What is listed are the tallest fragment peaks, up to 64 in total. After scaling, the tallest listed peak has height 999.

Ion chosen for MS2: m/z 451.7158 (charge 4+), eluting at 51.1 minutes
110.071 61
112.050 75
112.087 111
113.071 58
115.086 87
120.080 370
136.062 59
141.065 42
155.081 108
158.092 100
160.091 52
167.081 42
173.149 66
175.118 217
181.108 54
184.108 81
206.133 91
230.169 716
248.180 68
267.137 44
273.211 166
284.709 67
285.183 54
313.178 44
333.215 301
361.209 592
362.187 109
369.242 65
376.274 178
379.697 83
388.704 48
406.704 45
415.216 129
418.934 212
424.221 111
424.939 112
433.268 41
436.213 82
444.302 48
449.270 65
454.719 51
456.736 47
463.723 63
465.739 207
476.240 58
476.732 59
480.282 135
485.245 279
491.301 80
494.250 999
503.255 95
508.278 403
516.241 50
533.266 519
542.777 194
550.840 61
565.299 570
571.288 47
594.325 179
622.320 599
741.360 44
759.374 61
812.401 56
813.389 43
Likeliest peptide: [TMT6plex]-MFGGPGT[Phospho]ASRPSSSR (confidence 65%); else [TMT6plex]-MFGGPGTAS[Phospho]RPSSSR (confidence 35%)
Too few site-determining ions to place the modification firmly.
Protein: Vimentin (VIM, P08670) | Position in protein: 14-28 | Species: Homo sapiens | Neutral mass: 1802.834 Da
Peak identities under the best match: 494.250: y(10)-H3PO4 2+, 230.169: tag ion, 622.320: b(4), 361.209: b(1), 565.299: b(3), 533.266: y(5), 508.278: b(2), 120.080: F immonium, 333.215: a(1), 175.118: y(1), 465.739: y(9)-H3PO4 2+, 542.777: y(11)-H3PO4 2+, 594.325: a(4), 480.282: a(2), 415.216: y(8)-H2O 2+, 112.087: R-NH3 immonium, 424.221: y(8) 2+, 155.081: GP internal, 158.092: y(1)-NH3, 379.697: y(7)-H2O 2+, 436.213: y(4), 759.374: y(7)-NH3, 516.241: y(5)-NH3, 388.704: y(7) 2+, 571.288: y(12)-H3PO4 2+, 267.137: y(5) 2+

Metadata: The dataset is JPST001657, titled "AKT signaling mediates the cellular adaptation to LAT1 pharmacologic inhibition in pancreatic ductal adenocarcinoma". The sample was obtained from Homo sapiens. The protease used was trypsin. The peptides were measured on Q Exactive.